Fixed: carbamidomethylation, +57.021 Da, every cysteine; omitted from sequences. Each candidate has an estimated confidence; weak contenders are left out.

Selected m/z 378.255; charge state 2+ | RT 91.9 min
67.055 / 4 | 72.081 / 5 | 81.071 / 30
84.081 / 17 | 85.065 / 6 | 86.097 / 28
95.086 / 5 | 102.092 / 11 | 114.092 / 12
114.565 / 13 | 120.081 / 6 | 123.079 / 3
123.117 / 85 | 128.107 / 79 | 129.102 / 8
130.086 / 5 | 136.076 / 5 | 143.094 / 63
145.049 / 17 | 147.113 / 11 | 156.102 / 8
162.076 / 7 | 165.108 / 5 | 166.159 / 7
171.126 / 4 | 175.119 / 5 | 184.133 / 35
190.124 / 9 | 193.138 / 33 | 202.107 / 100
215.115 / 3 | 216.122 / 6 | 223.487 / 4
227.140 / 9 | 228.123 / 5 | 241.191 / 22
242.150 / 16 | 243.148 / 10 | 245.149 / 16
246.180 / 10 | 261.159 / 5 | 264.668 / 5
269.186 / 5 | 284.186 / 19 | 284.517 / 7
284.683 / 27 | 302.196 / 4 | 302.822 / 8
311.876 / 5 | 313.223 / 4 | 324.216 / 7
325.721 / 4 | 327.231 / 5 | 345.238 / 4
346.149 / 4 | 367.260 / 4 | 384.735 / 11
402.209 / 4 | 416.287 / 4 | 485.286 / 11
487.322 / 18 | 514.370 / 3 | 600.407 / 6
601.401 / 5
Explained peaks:
147.113,y1
246.180,y2
416.287,y4
487.322,y5
600.407,y6
156.102,b1
269.186,b2
129.102,y1-H2O
130.086,y1-NH3
128.107,a1
241.191,a2
242.150,int IAG
72.081,V immonium
84.081,K-NH3 immonium
86.097,L/I immonium
Proposed sequence: (+42.01)-IIAGLVK [65%]
Precursor neutral mass: 754.495 Da

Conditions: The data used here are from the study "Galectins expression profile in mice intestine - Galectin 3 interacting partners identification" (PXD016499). The sample was taken from Mus musculus. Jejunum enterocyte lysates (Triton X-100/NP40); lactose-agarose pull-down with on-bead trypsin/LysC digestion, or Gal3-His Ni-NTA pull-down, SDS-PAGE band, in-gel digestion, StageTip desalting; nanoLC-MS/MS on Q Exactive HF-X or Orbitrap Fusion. The sample: strain: C57BL/6; material: jejunum enterocytes. Digestion: trypsin. MS2 fragmentation method: HCD.